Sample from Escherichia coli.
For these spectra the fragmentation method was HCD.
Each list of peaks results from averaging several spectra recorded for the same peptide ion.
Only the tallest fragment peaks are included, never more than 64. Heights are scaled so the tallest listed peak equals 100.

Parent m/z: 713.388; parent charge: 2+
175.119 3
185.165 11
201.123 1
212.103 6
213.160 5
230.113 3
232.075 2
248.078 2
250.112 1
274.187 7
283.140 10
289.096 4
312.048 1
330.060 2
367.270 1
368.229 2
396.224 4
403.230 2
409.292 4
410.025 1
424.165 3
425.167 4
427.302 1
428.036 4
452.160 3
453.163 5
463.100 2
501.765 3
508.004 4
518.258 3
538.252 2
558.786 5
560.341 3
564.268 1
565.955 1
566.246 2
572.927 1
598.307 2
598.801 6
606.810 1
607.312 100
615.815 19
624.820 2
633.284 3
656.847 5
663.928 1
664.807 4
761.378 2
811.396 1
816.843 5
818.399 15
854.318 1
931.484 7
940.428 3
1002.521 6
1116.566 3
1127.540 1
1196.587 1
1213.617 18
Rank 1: IVPNALGKDDEVR (firm)
Modified residues: none; Elemental formula: C61H104N18O21; Protein: Formate acetyltransferase 1 (pflB, P09373); Residues: 670-682; Species: Escherichia coli
Ions assigned: 175.119 [y(1)], 274.187 [y(2)], 403.230 [y(3)], 518.258 [y(4)], 633.284 [y(5)], 761.378 [y(6)], 818.399 [y(7)], 931.484 [y(8)], 1002.521 [y(9)], 501.765 [y(9)++], 1116.566 [y(10)], 558.786 [y(10)++], 1213.617 [y(11)], 607.312 [y(11)++], 656.847 [y(12)++], 213.160 [b(2)], 1196.587 [y(11)-NH3], 598.307 [y(11)-H2O++], 598.801 [y(11)-NH3++], 185.165 [a(2)], 212.103 [PN internal], 283.140 [PNA internal], 396.224 [PNAL internal]